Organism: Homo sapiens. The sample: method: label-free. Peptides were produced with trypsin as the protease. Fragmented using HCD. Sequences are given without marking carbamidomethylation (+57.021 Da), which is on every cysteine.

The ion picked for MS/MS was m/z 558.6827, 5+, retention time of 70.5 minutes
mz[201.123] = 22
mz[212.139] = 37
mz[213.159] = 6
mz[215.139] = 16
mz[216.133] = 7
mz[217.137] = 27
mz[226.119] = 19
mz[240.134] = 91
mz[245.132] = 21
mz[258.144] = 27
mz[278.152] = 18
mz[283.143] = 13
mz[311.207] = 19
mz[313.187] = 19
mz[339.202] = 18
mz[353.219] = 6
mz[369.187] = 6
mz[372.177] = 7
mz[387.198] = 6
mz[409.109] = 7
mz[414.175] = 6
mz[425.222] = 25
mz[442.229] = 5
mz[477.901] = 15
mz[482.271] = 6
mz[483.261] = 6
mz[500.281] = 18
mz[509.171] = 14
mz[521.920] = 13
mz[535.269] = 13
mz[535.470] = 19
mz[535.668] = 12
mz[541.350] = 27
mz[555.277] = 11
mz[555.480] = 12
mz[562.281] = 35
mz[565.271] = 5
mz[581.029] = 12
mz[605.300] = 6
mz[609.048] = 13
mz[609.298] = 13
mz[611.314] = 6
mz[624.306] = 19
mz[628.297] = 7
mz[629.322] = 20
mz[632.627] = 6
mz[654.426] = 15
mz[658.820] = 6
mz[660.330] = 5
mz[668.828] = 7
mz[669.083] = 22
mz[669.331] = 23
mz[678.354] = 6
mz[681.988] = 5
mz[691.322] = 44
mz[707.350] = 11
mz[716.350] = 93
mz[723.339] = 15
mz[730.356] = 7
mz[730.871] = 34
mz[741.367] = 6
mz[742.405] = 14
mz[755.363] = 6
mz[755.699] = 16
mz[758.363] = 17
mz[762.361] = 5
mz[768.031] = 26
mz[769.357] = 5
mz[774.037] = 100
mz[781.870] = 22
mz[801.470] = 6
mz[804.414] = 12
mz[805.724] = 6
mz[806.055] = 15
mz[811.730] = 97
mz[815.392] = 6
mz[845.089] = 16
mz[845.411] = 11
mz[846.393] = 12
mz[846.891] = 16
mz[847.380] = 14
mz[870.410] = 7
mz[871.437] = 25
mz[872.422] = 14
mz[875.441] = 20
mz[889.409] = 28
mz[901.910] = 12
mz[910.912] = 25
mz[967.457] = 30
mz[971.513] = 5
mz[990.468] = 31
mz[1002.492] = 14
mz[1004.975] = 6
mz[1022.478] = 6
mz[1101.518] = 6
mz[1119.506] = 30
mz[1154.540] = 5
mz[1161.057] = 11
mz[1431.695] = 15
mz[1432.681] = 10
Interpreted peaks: 278.152 y2 +MK, 425.222 y3 +F, 562.281 y4 +H, 691.322 y5 +E, 804.414 y6 +I, 875.441 y7 +A, 990.468 y8 +D, 1119.506 y9 +E, 624.306 y10²⁺ +K, 1431.695 y12 +PS, 716.350 y12²⁺, 477.901 y12³⁺, 781.870 y13²⁺ +M, 846.393 y14²⁺ +Q(deam), 910.912 y15²⁺ +E, 967.457 y16²⁺ +L, 774.037 y20³⁺, 811.730 y21³⁺ +I, 258.144 b3 +VGT, 658.820 y11-H2O²⁺, 707.350 y12-H2O²⁺, 901.910 y15-H2O²⁺, 240.134 b3-H2O, 339.202 b4-H2O, 555.277 precursor-NH3⁵⁺, 201.123 TV internal, 213.159 VI internal, 216.133 SK internal, 313.187 PSK internal, 372.177 LEQ(deam) internal, 387.198 GSNK internal, 414.175 EHF internal, 442.229 PSKE internal, 628.297 PSKEDA internal, 555.480 precursor-NH3⁵⁺ isotope, 846.891 y14²⁺ isotope
Sequences that fit: {"VGTVIGSNKLEQ(deam)MPSKEDAIEHFMK": 0.99}
PTMs: deamidation on Q12
Precursor error: -0.2 ppm
Share of listed intensity explained: 53%
Cleavages seen: 17 of 24
Protein: Poly [ADP-ribose] polymerase 1 (PARP1, P09874)
Location: 592-616
Protein's organism: Homo sapiens
Precursor neutral mass: 2788.377 Da